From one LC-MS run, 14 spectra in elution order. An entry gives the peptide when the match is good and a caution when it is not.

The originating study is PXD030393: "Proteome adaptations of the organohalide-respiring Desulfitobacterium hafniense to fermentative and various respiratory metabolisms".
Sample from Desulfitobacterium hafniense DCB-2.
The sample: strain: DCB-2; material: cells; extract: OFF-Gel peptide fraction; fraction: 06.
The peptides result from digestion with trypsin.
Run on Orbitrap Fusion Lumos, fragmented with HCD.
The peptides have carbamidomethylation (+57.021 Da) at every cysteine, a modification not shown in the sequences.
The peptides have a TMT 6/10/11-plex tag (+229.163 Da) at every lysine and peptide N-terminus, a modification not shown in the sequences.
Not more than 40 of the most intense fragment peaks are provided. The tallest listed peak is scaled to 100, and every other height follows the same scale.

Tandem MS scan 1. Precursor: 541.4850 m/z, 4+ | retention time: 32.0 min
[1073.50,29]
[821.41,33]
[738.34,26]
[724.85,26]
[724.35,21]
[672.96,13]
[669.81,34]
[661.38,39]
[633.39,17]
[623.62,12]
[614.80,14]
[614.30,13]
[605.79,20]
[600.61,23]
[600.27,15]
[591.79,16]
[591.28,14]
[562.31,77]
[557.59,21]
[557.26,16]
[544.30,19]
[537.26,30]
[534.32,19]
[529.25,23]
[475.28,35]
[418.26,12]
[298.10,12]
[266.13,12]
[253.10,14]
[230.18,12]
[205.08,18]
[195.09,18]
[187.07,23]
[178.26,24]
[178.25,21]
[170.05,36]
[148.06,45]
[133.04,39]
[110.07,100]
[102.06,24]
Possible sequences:
1. STGSVCHDHQHHGECGE - 99%
Explained peaks:
[1073.50,29] b8
[821.41,33] b6
[738.34,26] b11^2+
[724.85,26] ?
[724.35,21] ?
[672.96,13] ?
[669.81,34] b10^2+
[661.38,39] b5
[633.39,17] a5
[623.62,12] ?
[614.80,14] ?
[614.30,13] ?
[605.79,20] b9^2+
[600.61,23] b14^3+ M+1
[600.27,15] b14^3+
[591.79,16] ?
[591.28,14] ?
[562.31,77] b4
[557.59,21] b13^3+ M+1
[557.26,16] b13^3+
[544.30,19] b4-18
[537.26,30] b8^2+
[534.32,19] a4
[529.25,23] ?
[475.28,35] b3
[418.26,12] b2
[298.10,12] internal CH
[266.13,12] internal HQ
[253.10,14] internal HD
[230.18,12] ?
[205.08,18] y2
[195.09,18] internal HG
[187.07,23] y2-18
[178.26,24] ?
[178.25,21] ?
[170.05,36] ?
[148.06,45] y1
[133.04,39] immonium C(cam)
[110.07,100] immonium H
[102.06,24] immonium E

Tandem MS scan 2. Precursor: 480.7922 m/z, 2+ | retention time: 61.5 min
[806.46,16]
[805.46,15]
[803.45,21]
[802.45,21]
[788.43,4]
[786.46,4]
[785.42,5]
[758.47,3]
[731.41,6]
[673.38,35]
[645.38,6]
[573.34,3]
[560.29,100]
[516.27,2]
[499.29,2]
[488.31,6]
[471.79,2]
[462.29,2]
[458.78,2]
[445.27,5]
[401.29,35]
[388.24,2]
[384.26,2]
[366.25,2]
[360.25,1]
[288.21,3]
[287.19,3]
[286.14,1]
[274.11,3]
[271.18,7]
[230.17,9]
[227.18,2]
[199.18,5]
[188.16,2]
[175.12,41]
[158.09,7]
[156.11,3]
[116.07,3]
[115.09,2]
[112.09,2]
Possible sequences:
1. GTGDLIR - 99%
Explained peaks:
[806.46,16] ?
[805.46,15] ?
[803.45,21] ?
[802.45,21] ?
[788.43,4] ?
[786.46,4] b6
[785.42,5] ?
[758.47,3] a6
[731.41,6] ?
[673.38,35] b5
[645.38,6] a5
[573.34,3] y5
[560.29,100] b4
[516.27,2] ?
[499.29,2] y4-17
[488.31,6] ?
[471.79,2] precursor-18^2+
[462.29,2] ?
[458.78,2] ?
[445.27,5] b3
[401.29,35] y3
[388.24,2] b2
[384.26,2] y3-17
[366.25,2] ?
[360.25,1] a2
[288.21,3] y2
[287.19,3] b1
[286.14,1] internal GDL
[274.11,3] internal TGD
[271.18,7] y2-17
[230.17,9] intact tag
[227.18,2] internal LI
[199.18,5] internal LI-28
[188.16,2] ?
[175.12,41] y1
[158.09,7] y1-17
[156.11,3] ?
[116.07,3] ?
[115.09,2] ?
[112.09,2] immonium R-17

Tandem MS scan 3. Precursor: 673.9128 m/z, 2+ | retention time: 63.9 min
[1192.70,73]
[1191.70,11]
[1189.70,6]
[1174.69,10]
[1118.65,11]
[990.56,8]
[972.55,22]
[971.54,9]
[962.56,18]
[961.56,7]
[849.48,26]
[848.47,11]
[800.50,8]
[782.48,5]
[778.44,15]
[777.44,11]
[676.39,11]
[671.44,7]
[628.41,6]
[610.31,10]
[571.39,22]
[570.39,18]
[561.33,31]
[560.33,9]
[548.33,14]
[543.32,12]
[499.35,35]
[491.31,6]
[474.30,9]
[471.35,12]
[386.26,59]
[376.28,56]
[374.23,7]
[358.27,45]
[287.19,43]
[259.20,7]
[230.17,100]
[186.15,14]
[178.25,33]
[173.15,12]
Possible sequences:
1. GVIATQGDK - 99%
Explained peaks:
[1192.70,73] ?
[1191.70,11] ?
[1189.70,6] ?
[1174.69,10] ?
[1118.65,11] ?
[990.56,8] ?
[972.55,22] ?
[971.54,9] b8
[962.56,18] ?
[961.56,7] y7
[849.48,26] ?
[848.47,11] y6
[800.50,8] ?
[782.48,5] ?
[778.44,15] ?
[777.44,11] y5
[676.39,11] y4
[671.44,7] b5
[628.41,6] ?
[610.31,10] ?
[571.39,22] ?
[570.39,18] b4
[561.33,31] ?
[560.33,9] ?
[548.33,14] y3
[543.32,12] ?
[499.35,35] b3
[491.31,6] y2
[474.30,9] ?
[471.35,12] a3
[386.26,59] b2
[376.28,56] y1
[374.23,7] ?
[358.27,45] a2
[287.19,43] b1
[259.20,7] a1
[230.17,100] intact tag
[186.15,14] ?
[178.25,33] ?
[173.15,12] ?

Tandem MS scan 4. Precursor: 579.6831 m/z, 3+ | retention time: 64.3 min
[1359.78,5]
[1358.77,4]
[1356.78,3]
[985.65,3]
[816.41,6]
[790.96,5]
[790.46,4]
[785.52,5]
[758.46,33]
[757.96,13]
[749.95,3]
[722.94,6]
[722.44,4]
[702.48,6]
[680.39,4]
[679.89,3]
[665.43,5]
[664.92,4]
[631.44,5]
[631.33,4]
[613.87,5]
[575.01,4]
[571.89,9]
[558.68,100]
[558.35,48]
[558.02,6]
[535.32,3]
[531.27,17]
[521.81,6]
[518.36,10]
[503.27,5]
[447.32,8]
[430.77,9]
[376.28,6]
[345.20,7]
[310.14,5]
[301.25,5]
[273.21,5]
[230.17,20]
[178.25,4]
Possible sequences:
1. DADKM(ox)ALAAK - 99%
Explained peaks:
[1359.78,5] ?
[1358.77,4] ?
[1356.78,3] ?
[985.65,3] ?
[816.41,6] ?
[790.96,5] ?
[790.46,4] ?
[785.52,5] y6-64
[758.46,33] ?
[757.96,13] ?
[749.95,3] ?
[722.94,6] ?
[722.44,4] ?
[702.48,6] y5
[680.39,4] ?
[679.89,3] ?
[665.43,5] ?
[664.92,4] ?
[631.44,5] y4
[631.33,4] ?
[613.87,5] ?
[575.01,4] ?
[571.89,9] ?
[558.68,100] ?
[558.35,48] precursor-64^3+
[558.02,6] ?
[535.32,3] ?
[531.27,17] b3
[521.81,6] ?
[518.36,10] y3
[503.27,5] a3
[447.32,8] y2
[430.77,9] ?
[376.28,6] y1
[345.20,7] b1
[310.14,5] ?
[301.25,5] ?
[273.21,5] ?
[230.17,20] intact tag
[178.25,4] ?

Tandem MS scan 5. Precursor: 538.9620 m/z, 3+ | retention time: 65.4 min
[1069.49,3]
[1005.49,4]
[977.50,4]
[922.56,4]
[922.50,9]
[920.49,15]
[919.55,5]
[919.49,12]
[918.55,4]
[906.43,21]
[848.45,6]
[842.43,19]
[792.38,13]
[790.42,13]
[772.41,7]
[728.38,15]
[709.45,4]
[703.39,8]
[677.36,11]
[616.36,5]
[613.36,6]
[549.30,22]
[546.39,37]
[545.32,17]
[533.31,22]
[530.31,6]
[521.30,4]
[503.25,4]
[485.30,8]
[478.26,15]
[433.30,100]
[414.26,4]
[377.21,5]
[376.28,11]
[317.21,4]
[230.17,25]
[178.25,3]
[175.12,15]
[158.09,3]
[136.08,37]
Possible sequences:
1. M(ox)TAQDNYIGK - 99%
Explained peaks:
[1069.49,3] b7
[1005.49,4] b7-64
[977.50,4] ?
[922.56,4] ?
[922.50,9] ?
[920.49,15] ?
[919.55,5] ?
[919.49,12] ?
[918.55,4] ?
[906.43,21] b6
[848.45,6] ?
[842.43,19] b6-64
[792.38,13] b5
[790.42,13] ?
[772.41,7] ?
[728.38,15] b5-64
[709.45,4] y4
[703.39,8] ?
[677.36,11] b4
[616.36,5] ?
[613.36,6] b4-64
[549.30,22] b3
[546.39,37] y3
[545.32,17] ?
[533.31,22] ?
[530.31,6] ?
[521.30,4] a3
[503.25,4] ?
[485.30,8] b3-64
[478.26,15] b2
[433.30,100] y2
[414.26,4] b2-64
[377.21,5] b1
[376.28,11] y1
[317.21,4] ?
[230.17,25] intact tag
[178.25,3] ?
[175.12,15] ?
[158.09,3] ?
[136.08,37] immonium Y

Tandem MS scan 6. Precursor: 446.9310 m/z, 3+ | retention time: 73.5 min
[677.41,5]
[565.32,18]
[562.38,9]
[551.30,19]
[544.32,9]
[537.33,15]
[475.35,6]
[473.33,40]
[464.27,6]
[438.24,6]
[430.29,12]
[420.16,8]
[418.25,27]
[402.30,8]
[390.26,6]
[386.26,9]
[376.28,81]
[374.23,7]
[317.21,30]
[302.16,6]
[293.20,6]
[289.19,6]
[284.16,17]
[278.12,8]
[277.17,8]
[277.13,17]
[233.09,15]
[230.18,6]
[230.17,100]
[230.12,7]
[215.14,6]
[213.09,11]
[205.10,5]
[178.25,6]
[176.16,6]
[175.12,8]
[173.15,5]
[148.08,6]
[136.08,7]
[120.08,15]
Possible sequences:
1. STFPDSVK - 99%
Explained peaks:
[677.41,5] y4
[565.32,18] b3
[562.38,9] y3
[551.30,19] ?
[544.32,9] ?
[537.33,15] a3
[475.35,6] y2
[473.33,40] ?
[464.27,6] ?
[438.24,6] ?
[430.29,12] ?
[420.16,8] ?
[418.25,27] b2
[402.30,8] ?
[390.26,6] a2
[386.26,9] ?
[376.28,81] y1
[374.23,7] ?
[317.21,30] b1
[302.16,6] ?
[293.20,6] ?
[289.19,6] ?
[284.16,17] ?
[278.12,8] ?
[277.17,8] ?
[277.13,17] ?
[233.09,15] ?
[230.18,6] ?
[230.17,100] intact tag
[230.12,7] ?
[215.14,6] ?
[213.09,11] ?
[205.10,5] ?
[178.25,6] ?
[176.16,6] ?
[175.12,8] ?
[173.15,5] ?
[148.08,6] ?
[136.08,7] ?
[120.08,15] immonium F

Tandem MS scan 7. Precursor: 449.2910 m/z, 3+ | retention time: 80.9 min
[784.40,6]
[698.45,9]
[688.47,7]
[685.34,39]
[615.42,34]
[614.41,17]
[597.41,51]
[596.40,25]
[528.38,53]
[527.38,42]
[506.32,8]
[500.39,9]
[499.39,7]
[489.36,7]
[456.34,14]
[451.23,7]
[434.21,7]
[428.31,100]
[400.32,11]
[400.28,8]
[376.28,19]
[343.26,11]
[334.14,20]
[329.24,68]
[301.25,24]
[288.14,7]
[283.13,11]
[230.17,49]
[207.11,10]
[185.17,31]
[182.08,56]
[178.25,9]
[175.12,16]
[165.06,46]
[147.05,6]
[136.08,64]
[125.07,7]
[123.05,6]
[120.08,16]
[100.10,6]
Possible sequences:
1. IIAQSDLK - 80%
2. IIASQDLK - 10%
Explained peaks for the leading candidate:
[784.40,6] ?
[698.45,9] ?
[688.47,7] ?
[685.34,39] ?
[615.42,34] ?
[614.41,17] ?
[597.41,51] ?
[596.40,25] ?
[528.38,53] ?
[527.38,42] b3
[506.32,8] ?
[500.39,9] ?
[499.39,7] a3
[489.36,7] y2
[456.34,14] b2
[451.23,7] ?
[434.21,7] ?
[428.31,100] ?
[400.32,11] ?
[400.28,8] ?
[376.28,19] y1
[343.26,11] b1
[334.14,20] ?
[329.24,68] ?
[301.25,24] ?
[288.14,7] ?
[283.13,11] ?
[230.17,49] intact tag
[207.11,10] ?
[185.17,31] ?
[182.08,56] ?
[178.25,9] ?
[175.12,16] ?
[165.06,46] ?
[147.05,6] ?
[136.08,64] ?
[125.07,7] ?
[123.05,6] ?
[120.08,16] ?
[100.10,6] ?

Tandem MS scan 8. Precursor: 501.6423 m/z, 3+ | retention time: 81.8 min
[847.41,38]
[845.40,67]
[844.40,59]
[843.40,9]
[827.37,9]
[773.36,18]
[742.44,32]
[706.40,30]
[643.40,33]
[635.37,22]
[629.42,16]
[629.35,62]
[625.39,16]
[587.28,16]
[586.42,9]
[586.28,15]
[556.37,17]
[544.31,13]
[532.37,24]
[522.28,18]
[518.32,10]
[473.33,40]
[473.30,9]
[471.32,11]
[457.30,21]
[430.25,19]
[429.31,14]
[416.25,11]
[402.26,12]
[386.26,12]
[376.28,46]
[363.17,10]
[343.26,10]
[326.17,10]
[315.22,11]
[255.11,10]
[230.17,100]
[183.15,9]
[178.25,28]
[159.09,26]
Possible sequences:
1. YELAPAPGVK - 99%
Explained peaks:
[847.41,38] ?
[845.40,67] ?
[844.40,59] ?
[843.40,9] ?
[827.37,9] ?
[773.36,18] ?
[742.44,32] ?
[706.40,30] b4
[643.40,33] ?
[635.37,22] b3
[629.42,16] y4
[629.35,62] ?
[625.39,16] ?
[587.28,16] ?
[586.42,9] ?
[586.28,15] ?
[556.37,17] ?
[544.31,13] ?
[532.37,24] y3
[522.28,18] b2
[518.32,10] ?
[473.33,40] ?
[473.30,9] ?
[471.32,11] ?
[457.30,21] ?
[430.25,19] ?
[429.31,14] ?
[416.25,11] ?
[402.26,12] ?
[386.26,12] ?
[376.28,46] y1
[363.17,10] ?
[343.26,10] ?
[326.17,10] ?
[315.22,11] y4^2+
[255.11,10] ?
[230.17,100] intact tag
[183.15,9] ?
[178.25,28] ?
[159.09,26] ?

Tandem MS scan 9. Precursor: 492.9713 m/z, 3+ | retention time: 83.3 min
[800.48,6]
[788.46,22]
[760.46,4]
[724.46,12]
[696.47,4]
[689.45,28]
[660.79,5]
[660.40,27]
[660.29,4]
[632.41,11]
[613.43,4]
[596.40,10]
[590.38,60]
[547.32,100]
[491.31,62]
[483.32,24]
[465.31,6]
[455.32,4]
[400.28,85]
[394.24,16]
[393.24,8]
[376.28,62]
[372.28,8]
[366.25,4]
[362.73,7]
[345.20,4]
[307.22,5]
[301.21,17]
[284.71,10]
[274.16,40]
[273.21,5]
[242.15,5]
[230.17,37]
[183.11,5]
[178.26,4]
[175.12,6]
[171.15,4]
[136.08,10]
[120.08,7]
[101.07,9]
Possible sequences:
1. AVM(ox)LQVVDK - 99%
Explained peaks:
[800.48,6] y5-17
[788.46,22] b5
[760.46,4] a5
[724.46,12] b5-64
[696.47,4] ?
[689.45,28] y4
[660.79,5] ?
[660.40,27] b4
[660.29,4] ?
[632.41,11] a4
[613.43,4] ?
[596.40,10] b4-64
[590.38,60] y3
[547.32,100] b3
[491.31,62] y2
[483.32,24] b3-64
[465.31,6] ?
[455.32,4] ?
[400.28,85] b2
[394.24,16] ?
[393.24,8] ?
[376.28,62] y1
[372.28,8] a2
[366.25,4] ?
[362.73,7] ?
[345.20,4] ?
[307.22,5] ?
[301.21,17] b1
[284.71,10] ?
[274.16,40] ?
[273.21,5] a1
[242.15,5] internal LQ
[230.17,37] intact tag
[183.11,5] ?
[178.26,4] ?
[175.12,6] ?
[171.15,4] ?
[136.08,10] ?
[120.08,7] ?
[101.07,9] immonium Q

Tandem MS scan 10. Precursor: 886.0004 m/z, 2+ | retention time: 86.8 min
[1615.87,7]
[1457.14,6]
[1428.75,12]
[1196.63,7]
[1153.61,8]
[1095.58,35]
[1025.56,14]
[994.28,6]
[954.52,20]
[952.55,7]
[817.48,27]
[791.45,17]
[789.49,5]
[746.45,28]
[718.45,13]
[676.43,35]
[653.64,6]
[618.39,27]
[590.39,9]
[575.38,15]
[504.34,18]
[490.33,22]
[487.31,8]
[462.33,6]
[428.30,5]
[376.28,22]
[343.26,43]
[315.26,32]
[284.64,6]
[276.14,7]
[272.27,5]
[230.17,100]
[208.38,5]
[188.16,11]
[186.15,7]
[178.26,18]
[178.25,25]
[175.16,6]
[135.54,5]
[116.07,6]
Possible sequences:
1. LFQQAYDTAQK - 99%
Explained peaks:
[1615.87,7] ?
[1457.14,6] ?
[1428.75,12] y10
[1196.63,7] b8
[1153.61,8] y8
[1095.58,35] b7
[1025.56,14] y7
[994.28,6] ?
[954.52,20] y6
[952.55,7] ?
[817.48,27] b5
[791.45,17] y5
[789.49,5] a5
[746.45,28] b4
[718.45,13] a4
[676.43,35] y4
[653.64,6] ?
[618.39,27] b3
[590.39,9] a3
[575.38,15] y3
[504.34,18] y2
[490.33,22] b2
[487.31,8] y2-17
[462.33,6] a2
[428.30,5] ?
[376.28,22] y1
[343.26,43] b1
[315.26,32] a1
[284.64,6] ?
[276.14,7] internal FQ
[272.27,5] ?
[230.17,100] intact tag
[208.38,5] ?
[188.16,11] ?
[186.15,7] ?
[178.26,18] ?
[178.25,25] ?
[175.16,6] ?
[135.54,5] ?
[116.07,6] ?

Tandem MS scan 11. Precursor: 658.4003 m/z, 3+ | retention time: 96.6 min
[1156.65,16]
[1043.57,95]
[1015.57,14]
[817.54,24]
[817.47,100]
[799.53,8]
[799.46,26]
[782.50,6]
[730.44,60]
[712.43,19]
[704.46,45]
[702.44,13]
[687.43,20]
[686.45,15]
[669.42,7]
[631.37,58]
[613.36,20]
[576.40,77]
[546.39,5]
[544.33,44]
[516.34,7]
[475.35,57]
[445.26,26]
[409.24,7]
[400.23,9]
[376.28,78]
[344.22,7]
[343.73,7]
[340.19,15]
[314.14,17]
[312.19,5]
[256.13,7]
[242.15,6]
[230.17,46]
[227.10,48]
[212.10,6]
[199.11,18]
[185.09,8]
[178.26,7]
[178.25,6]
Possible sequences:
1. NTVSVSPEILQTVK - 99%
Explained peaks:
[1156.65,16] b9
[1043.57,95] b8
[1015.57,14] a8
[817.54,24] y5
[817.47,100] b6
[799.53,8] y5-18
[799.46,26] b6-18
[782.50,6] ?
[730.44,60] b5
[712.43,19] b5-18
[704.46,45] y4
[702.44,13] a5
[687.43,20] y4-17
[686.45,15] y4-18
[669.42,7] ?
[631.37,58] b4
[613.36,20] b4-18
[576.40,77] y3
[546.39,5] ?
[544.33,44] b3
[516.34,7] a3
[475.35,57] y2
[445.26,26] b2
[409.24,7] ?
[400.23,9] ?
[376.28,78] y1
[344.22,7] b1
[343.73,7] y4-18^2+
[340.19,15] internal PEI
[314.14,17] internal SPE
[312.19,5] ?
[256.13,7] ?
[242.15,6] internal LQ
[230.17,46] intact tag
[227.10,48] internal PE
[212.10,6] ?
[199.11,18] internal PE-28
[185.09,8] internal SP
[178.26,7] ?
[178.25,6] ?

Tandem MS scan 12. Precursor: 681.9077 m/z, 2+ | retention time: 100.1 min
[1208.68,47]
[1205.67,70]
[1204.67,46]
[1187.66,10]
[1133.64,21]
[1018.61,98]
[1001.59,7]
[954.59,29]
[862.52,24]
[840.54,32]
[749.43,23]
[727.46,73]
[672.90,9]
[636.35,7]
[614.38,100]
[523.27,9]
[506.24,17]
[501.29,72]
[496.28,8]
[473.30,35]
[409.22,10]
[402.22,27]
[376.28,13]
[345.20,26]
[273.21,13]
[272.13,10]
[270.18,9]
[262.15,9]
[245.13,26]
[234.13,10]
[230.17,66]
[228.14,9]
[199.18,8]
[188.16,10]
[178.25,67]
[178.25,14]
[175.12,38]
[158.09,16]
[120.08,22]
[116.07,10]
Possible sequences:
1. DGVIILNFSR - 99%
Explained peaks:
[1208.68,47] ?
[1205.67,70] ?
[1204.67,46] ?
[1187.66,10] ?
[1133.64,21] ?
[1018.61,98] y9
[1001.59,7] y9-17
[954.59,29] b7
[862.52,24] y7
[840.54,32] b6
[749.43,23] y6
[727.46,73] b5
[672.90,9] precursor-18^2+
[636.35,7] y5
[614.38,100] b4
[523.27,9] y4
[506.24,17] y4-17
[501.29,72] b3
[496.28,8] ?
[473.30,35] a3
[409.22,10] y3
[402.22,27] b2
[376.28,13] ?
[345.20,26] b1
[273.21,13] ?
[272.13,10] ?
[270.18,9] internal GVI
[262.15,9] y2
[245.13,26] y2-17
[234.13,10] ?
[230.17,66] intact tag
[228.14,9] internal LN
[199.18,8] ?
[188.16,10] ?
[178.25,67] ?
[178.25,14] ?
[175.12,38] y1
[158.09,16] y1-17
[120.08,22] immonium F
[116.07,10] ?

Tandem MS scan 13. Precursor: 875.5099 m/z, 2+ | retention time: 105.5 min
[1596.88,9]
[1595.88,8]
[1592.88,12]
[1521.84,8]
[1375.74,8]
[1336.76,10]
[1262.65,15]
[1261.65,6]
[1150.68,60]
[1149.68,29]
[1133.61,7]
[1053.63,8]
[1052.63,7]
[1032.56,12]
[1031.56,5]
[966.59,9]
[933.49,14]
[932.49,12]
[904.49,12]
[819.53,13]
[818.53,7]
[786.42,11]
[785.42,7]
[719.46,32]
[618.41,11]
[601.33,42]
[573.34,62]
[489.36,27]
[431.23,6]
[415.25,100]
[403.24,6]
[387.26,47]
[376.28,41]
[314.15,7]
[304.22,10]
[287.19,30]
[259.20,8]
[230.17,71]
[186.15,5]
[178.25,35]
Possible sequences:
1. GQWPSFVTEIK - 99%
Explained peaks:
[1596.88,9] ?
[1595.88,8] ?
[1592.88,12] ?
[1521.84,8] ?
[1375.74,8] ?
[1336.76,10] ?
[1262.65,15] ?
[1261.65,6] b9
[1150.68,60] ?
[1149.68,29] y8
[1133.61,7] ?
[1053.63,8] y7 M+1
[1052.63,7] y7
[1032.56,12] ?
[1031.56,5] b7
[966.59,9] ?
[933.49,14] ?
[932.49,12] b6
[904.49,12] a6
[819.53,13] ?
[818.53,7] y5
[786.42,11] ?
[785.42,7] b5
[719.46,32] y4
[618.41,11] y3
[601.33,42] b3
[573.34,62] a3
[489.36,27] y2
[431.23,6] internal PSFV
[415.25,100] b2
[403.24,6] ?
[387.26,47] a2
[376.28,41] y1
[314.15,7] ?
[304.22,10] ?
[287.19,30] b1
[259.20,8] a1
[230.17,71] intact tag
[186.15,5] ?
[178.25,35] ?

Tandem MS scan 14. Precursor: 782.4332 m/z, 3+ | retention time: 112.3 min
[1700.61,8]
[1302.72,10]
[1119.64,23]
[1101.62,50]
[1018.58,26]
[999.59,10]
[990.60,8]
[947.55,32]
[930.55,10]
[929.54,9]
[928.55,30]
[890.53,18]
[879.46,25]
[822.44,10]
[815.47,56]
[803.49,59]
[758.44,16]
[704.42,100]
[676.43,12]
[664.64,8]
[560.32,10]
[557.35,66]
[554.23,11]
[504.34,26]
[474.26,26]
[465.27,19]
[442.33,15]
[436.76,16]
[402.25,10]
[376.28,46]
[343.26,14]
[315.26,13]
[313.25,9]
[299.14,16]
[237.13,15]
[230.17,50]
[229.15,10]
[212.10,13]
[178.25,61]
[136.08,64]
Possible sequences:
1. IVDFVSGATYALGGNM(ox)QK - 99%
Explained peaks:
[1700.61,8] ?
[1302.72,10] ?
[1119.64,23] b9
[1101.62,50] b9-18
[1018.58,26] b8
[999.59,10] y8-64
[990.60,8] a8
[947.55,32] b7
[930.55,10] b7-18 M+1
[929.54,9] b7-18
[928.55,30] y7-64
[890.53,18] b6
[879.46,25] y6
[822.44,10] y5
[815.47,56] y6-64
[803.49,59] b5
[758.44,16] y5-64
[704.42,100] b4
[676.43,12] a4
[664.64,8] ?
[560.32,10] ?
[557.35,66] b3
[554.23,11] ?
[504.34,26] y2
[474.26,26] ?
[465.27,19] ?
[442.33,15] b2
[436.76,16] ?
[402.25,10] ?
[376.28,46] y1
[343.26,14] b1
[315.26,13] a1
[313.25,9] ?
[299.14,16] ?
[237.13,15] ?
[230.17,50] intact tag
[229.15,10] ?
[212.10,13] ?
[178.25,61] ?
[136.08,64] immonium Y